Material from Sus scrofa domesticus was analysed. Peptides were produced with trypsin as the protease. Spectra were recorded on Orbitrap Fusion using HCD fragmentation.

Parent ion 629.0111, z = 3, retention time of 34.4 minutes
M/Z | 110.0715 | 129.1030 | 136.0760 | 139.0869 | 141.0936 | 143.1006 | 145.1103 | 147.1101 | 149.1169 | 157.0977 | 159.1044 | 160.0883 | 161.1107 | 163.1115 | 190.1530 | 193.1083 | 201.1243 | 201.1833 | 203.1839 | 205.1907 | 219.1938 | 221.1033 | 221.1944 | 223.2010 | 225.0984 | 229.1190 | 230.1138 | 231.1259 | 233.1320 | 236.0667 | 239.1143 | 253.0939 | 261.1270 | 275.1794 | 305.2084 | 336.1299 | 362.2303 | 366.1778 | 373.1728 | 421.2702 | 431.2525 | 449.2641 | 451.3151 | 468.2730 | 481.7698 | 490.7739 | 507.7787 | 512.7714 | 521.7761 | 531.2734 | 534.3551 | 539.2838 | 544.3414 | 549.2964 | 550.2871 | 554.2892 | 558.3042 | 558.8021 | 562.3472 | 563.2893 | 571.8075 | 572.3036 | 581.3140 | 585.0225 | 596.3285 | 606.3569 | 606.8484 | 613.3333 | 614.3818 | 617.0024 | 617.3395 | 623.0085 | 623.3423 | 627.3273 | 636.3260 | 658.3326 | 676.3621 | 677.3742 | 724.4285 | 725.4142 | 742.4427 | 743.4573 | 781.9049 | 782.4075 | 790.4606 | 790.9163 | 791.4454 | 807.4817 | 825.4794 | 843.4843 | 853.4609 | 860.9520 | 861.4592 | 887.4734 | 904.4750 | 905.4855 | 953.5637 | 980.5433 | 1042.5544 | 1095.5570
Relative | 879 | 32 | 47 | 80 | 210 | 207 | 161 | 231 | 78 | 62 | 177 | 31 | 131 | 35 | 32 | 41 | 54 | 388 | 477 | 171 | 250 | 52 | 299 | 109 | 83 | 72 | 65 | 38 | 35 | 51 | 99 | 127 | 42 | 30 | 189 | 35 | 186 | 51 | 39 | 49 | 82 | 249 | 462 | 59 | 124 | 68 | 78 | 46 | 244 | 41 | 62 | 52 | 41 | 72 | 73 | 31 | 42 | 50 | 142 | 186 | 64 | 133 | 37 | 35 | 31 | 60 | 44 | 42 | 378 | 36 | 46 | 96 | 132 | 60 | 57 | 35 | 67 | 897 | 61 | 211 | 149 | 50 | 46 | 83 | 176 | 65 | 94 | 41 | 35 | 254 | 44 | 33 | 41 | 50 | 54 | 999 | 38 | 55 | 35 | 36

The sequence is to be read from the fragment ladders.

The precursor's neutral mass is 1884.011 Da, given m/z 629.0111 and charge 3+.

y-ion ladder, read starting at the C-terminus, from H2O plus a proton (19.018):
y1 451.3151: +432.2973 = K(+304.21)
y2 614.3818: +163.0667 = Y
y3 742.4427: +128.0609 = Q
y4 843.4843: +101.0416 = T
y5 980.5433: +137.0590 = H
y6 1095.5570: +115.0137 = D
The whole peptide (MH+) lies 789.46 above the last y ion, matching an unassigned stretch

b series | from N-terminus | start H+ (1.007):
b1 362.2303: +361.2230 = G with the terminal +304.21
b2 449.2641: +87.0338 = S
b3 562.3472: +113.0831 = L/I
b4 677.3742: +115.0270 = D
b5 790.4606: +113.0864 = L/I
b6 905.4855: +115.0249 = D
b7 1042.5544: +137.0689 = H

With a calculated mass of 1884.020 Da, (+304.21)-GSIDIDHTQYK(+304.21) is the matched peptide. The mass differences alone cannot distinguish L from I.

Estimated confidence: very high
Marked peaks:
110.0715,Imm-H
136.0760,Imm-Y
201.1243,internal SI
221.1033,internal HT-H2O
225.0984,internal DH-CO
229.1190,internal ID
230.1138,internal TQ
239.1143,internal HT
253.0939,internal DH
362.2303,b1
366.1778,internal IDH
421.2702,a2
431.2525,b2-H2O
449.2641,b2
451.3151,y1
481.7698,y5-H2O 2+
490.7739,y5 2+
512.7714,b7-H2O 2+
521.7761,b7 2+
534.3551,a3
539.2838,y6-H2O 2+
544.3414,b3-H2O
562.3472,b3
563.2893,b8-H2O 2+
572.3036,b8 2+
614.3818,y2
623.0085,p-H2O 3+
623.3423,p-NH3 3+
627.3273,b9-H2O 2+
636.3260,b9 2+
677.3742,b4
724.4285,y3-H2O
725.4142,y3-NH3
742.4427,y3
790.4606,b5
825.4794,y4-H2O
843.4843,y4
887.4734,b6-H2O
905.4855,b6
980.5433,y5
1042.5544,b7
1095.5570,y6